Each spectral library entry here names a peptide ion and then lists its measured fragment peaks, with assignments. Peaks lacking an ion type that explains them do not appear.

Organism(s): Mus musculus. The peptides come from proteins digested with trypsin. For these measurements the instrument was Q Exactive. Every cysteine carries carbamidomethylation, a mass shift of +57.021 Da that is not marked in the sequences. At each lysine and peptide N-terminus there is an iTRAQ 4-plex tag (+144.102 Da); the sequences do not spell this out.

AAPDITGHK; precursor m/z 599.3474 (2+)
-----
110.071|29 immonium H
145.108|66 cleaved tag
188.151|15 a_1
216.145|19 b_1
287.184|11 b_2
291.214|100 y_1
428.273|17 y_2
485.295|18 y_3
499.264|18 b_4
586.343|15 y_4
699.426|11 y_5
911.507|26 y_7
-----
Est. probability: 0.99

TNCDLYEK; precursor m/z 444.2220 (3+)
-----
133.043|5 immonium C(cam)
136.076|75 immonium Y
145.108|11 cleaved tag
218.162|5 a_1
246.157|10 b_1
291.215|64 y_1
360.200|14 b_2
402.247|44 y_2-H2O
420.258|49 y_2
492.236|8 a_3
520.231|12 b_3
583.321|35 y_3
617.250|3 b_4-H2O
618.231|3 b_4-NH3
635.258|100 b_4
720.346|3 a_5
748.343|8 b_5
-----
Est. probability: 0.99

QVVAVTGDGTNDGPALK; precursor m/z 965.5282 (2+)
-----
127.087|2 int. GP-CO
145.108|32 cleaved tag
155.082|3 int. GP
199.144|2 int. VV
201.123|2 int. VT
226.118|11 int. GPA
245.173|19 a_1
256.093|2 int. TGD-H2O
273.168|100 b_1
274.103|2 int. TGD
287.097|2 int. NDG
291.215|62 y_1
341.146|2 int. DGPA
344.240|15 a_2
372.236|75 b_2
404.298|39 y_2
443.309|11 a_3
454.277|3 b_3-NH3
471.304|66 b_3
475.335|5 y_3
514.347|3 a_4
525.315|6 b_4-NH3
542.342|56 b_4
572.389|26 y_4
613.418|2 a_5
629.410|84 y_5
641.413|8 b_5
744.439|6 y_6
858.479|6 y_7
1016.554|11 y_9
1188.594|2 y_11
1289.640|5 y_12
-----
Est. probability: 0.99

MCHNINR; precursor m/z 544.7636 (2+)
-----
110.071|24 immonium H
112.086|7 immonium R-NH3
145.108|43 cleaved tag
158.092|11 y_1-NH3
175.119|62 y_1
248.154|10 a_1
252.109|14 int. HN
272.135|20 y_2-NH3
276.149|15 b_1
289.161|14 y_2
298.097|16 int. CH
344.145|48 b_4²⁺
365.193|7 int. HNI
400.686|5 b_5²⁺
402.245|14 y_3
408.184|10 a_2
412.140|16 int. CHN
436.180|16 b_2
499.261|10 y_4-NH3
516.289|41 y_4
525.225|7 int. CHNI
536.249|16 precursor-NH3²⁺
573.238|13 b_3
636.322|7 y_5-NH3
653.348|51 y_5
659.290|5 a_4
687.283|39 b_4
796.352|10 y_6-NH3
800.370|8 b_5
813.379|100 y_6
-----
Est. probability: 0.99

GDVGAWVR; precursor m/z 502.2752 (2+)
-----
145.108|20 cleaved tag
158.092|18 y_1-NH3
159.092|51 immonium W
174.135|12 a_1
175.119|100 y_1
202.130|9 b_1
257.161|19 y_2-NH3
274.188|7 y_2
286.154|6 y_5-NH3²⁺
315.145|9 int. GAW
317.158|74 b_2
388.232|8 a_3
414.213|7 int. VGAW
416.226|18 b_3
443.240|11 y_3-NH3
460.267|6 y_3
473.248|38 b_4
516.290|16 a_5
531.304|6 y_4
544.285|87 b_5
588.326|40 y_5
687.394|90 y_6
702.370|18 a_6
730.364|18 b_6
802.421|24 y_7
-----
Est. probability: 0.99